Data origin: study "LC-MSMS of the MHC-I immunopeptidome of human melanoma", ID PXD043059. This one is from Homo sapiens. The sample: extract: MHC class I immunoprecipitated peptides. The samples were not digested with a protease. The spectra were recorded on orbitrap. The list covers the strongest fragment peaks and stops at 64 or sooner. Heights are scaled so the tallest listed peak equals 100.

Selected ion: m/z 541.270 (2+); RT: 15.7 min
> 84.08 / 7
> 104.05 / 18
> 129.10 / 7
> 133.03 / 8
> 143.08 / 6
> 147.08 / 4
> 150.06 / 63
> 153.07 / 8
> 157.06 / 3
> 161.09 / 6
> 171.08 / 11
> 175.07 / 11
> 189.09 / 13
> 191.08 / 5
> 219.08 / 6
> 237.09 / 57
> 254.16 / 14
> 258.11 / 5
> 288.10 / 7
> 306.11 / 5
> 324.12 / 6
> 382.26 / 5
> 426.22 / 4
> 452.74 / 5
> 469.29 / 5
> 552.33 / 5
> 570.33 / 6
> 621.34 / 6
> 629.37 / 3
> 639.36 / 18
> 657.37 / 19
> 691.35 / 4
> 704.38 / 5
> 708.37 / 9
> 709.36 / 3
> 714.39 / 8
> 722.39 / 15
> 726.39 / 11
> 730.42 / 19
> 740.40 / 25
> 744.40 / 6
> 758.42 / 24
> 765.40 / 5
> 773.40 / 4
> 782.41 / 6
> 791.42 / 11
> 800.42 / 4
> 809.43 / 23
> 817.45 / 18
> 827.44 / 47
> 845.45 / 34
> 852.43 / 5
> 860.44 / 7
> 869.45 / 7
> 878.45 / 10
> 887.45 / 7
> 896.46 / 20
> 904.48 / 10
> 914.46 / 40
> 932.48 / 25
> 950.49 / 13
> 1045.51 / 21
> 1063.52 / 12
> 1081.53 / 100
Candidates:
- RPKSTSTSSM - confident
Elemental formula: C42H76N14O17S; Calculated mass: 1080.5234 Da; Intensity explained: 69%; Bonds covered: 8 of 9; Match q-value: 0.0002; Precursor neutral mass: 1080.525 Da
Identified fragments: immonium K-NH3 = 84.08 | immonium M = 104.05 | int. SS-CO = 147.08 | y1 = 150.06 | int. SS-H2O = 157.06 | int. ST-CO = 161.09 | int. ST-H2O = 171.08 | int. SS = 175.07 | int. ST = 189.09 | y2-H2O = 219.08 | y2 = 237.09 | b2 = 254.16 | y3-H2O = 306.11 | y3 = 324.12 | b3 = 382.26 | b4 = 469.29 | b5-H2O = 552.33 | b5 = 570.33 | a6 = 629.37 | b6-H2O = 639.36 | b6 = 657.37 | a7 = 730.42 | b7-H2O = 740.40 | b7 = 758.42 | a8 = 817.45 | b8-H2O = 827.44 | b8 = 845.45 | a9 = 904.48 | b9-H2O = 914.46 | b9 = 932.48 | prec = 1081.53